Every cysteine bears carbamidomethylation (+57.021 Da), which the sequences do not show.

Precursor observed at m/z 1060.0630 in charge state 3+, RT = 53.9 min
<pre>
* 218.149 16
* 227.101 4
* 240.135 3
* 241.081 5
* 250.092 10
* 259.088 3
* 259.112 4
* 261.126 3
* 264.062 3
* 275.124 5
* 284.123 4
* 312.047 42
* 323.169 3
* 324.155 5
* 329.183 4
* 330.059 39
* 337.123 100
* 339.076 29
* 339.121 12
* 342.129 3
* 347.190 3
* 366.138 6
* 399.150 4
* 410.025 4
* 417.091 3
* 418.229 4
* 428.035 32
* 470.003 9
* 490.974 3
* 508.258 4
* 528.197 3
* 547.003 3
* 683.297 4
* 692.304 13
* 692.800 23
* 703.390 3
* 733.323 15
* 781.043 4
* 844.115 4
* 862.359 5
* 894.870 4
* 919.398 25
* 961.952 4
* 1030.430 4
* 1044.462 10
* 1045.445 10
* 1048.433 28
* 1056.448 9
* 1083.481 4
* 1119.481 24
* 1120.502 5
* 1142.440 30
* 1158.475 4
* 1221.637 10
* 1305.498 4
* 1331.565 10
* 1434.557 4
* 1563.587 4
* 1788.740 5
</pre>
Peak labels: 218.149: y2+, 347.190: y3+, 418.229: y4+, 733.323: y7+, 919.398: y9+, 1048.433: y10+, 1119.481: y11+, 862.359: b8+, 1305.498: b12+, 1434.557: b13+, 1563.587: b14+, 329.183: y3-H2O+, 1030.430: y10-H2O+, 1331.565: y13-H3PO4+, 1158.475: b11-H2O+
Proposed sequence: EGSSEKDEGEQEEEGET(+79.97)EAEGEGEEAEAK 0.90
Mods: phosphorylation on T17 | Elemental formula: C120H185N32O67P | Calculated mass: 3177.1790 Da | Precursor mass error: -3.7 ppm | Cleavages seen: 11 of 28 | Protein: Neurofilament medium polypeptide (Nefm, P12839) | Position in protein: 548-576 | Species: Rattus norvegicus

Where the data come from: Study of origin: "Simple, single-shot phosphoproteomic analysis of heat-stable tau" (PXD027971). Species in the dataset: Macaca mulatta and Rattus norvegicus. The peptides come from proteins digested with trypsin. Acquisition was done on Q Exactive.